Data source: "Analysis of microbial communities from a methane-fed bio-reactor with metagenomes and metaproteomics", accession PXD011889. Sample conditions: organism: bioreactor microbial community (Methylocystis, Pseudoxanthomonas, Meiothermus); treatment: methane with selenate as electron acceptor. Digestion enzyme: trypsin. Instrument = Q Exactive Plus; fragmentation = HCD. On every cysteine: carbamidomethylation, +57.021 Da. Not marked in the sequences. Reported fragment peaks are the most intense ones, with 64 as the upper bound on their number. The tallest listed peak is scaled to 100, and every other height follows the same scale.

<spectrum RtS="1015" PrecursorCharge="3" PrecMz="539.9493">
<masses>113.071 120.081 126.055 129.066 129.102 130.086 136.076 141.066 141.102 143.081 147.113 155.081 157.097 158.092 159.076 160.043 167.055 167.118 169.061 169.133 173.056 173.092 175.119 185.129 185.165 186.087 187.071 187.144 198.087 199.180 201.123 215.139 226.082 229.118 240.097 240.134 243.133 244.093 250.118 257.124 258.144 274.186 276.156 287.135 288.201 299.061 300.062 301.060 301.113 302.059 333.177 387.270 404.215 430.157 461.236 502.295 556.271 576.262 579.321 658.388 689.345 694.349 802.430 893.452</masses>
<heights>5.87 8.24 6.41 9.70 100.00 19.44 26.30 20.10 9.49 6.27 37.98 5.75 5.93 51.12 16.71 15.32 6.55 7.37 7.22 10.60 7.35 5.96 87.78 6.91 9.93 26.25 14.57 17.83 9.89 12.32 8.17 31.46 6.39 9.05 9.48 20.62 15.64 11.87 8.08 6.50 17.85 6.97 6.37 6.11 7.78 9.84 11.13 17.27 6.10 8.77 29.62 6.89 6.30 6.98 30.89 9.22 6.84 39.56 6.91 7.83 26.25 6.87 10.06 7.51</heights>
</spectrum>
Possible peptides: {"IEKENTTIIDGAGEK": "99%"}
Modified residues: none | Mass error: +0.2 ppm | Intensity explained: 41% | Cleavages seen: 9 of 14 | From protein: Chaperonin GroEL (groL, A0ABX6EJM1) | Position in protein: 325-339 | Neutral mass: 1616.826 Da | Stretches of unproven order: I1-E2, K3-T7
Marked peaks:
mz,ion
129.102,y1-H2O
130.086,y1-NH3
147.113,y1
186.087,internal-GAG
215.139,a2
243.133,b2
244.093,internal-DGA
258.144,y2-H2O
276.156,y2
301.113,internal-DGAG
333.177,y3
404.215,y4
461.236,y5
576.262,y6
689.345,y7
802.430,y8